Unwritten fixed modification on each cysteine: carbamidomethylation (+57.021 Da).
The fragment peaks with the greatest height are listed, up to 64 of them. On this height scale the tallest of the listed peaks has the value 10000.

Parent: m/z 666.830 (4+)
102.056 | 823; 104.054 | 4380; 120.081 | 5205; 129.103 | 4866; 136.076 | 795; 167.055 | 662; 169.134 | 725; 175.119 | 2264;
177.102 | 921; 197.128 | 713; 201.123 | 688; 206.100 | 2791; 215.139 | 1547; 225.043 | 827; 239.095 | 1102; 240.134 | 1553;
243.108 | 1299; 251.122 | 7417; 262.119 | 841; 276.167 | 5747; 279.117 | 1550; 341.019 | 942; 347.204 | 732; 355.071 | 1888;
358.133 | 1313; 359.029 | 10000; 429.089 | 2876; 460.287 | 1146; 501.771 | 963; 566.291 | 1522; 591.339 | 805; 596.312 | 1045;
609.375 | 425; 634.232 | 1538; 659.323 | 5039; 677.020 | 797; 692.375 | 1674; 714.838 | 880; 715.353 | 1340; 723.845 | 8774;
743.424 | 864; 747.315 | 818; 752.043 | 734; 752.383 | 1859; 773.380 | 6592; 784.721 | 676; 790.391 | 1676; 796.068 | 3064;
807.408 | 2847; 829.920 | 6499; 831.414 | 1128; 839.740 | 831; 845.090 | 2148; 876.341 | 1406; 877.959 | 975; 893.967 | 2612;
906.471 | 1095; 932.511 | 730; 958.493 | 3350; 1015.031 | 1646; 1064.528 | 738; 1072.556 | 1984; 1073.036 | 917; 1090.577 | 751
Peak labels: immonium E (102.06) | immonium M (104.05) | immonium F (120.08) | y1 (175.12) | internal-NQ (243.11) | a2 (251.12) | internal-FN (262.12) | y2 (276.17) | b2 (279.12) | internal-NQD (358.13) | y8^2 (501.77) | y9^2 (566.29) | y15^3 (596.31) | y11^2 (659.32) | y17^3 (677.02) | y12-18^2 (714.84) | y12^2 (723.85) | y13^2 (773.38) | y20^3 (796.07) | y14^2 (829.92) | y21^3 (845.09) | y15^2 (893.97) | y16^2 (958.49) | y17^2 (1015.03) | b18-18^2 (1064.53) | y18^2 (1072.56)
Best match: MFNQDIEKLVEGEEVVRENETR - secure, 99%
Mods: none
Chemical formula: C112H182N32O41S
Calculated mass: 2663.2861 Da
Measured neutral mass: 2663.291 Da
Order taken from the database: N3-Q4, G12-E13, V15-E20

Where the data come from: Organism of origin: Homo sapiens. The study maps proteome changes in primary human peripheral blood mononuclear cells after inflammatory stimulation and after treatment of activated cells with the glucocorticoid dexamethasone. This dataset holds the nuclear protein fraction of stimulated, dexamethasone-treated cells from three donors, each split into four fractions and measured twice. The sample was digested using trypsin. Fragmentation method: HCD.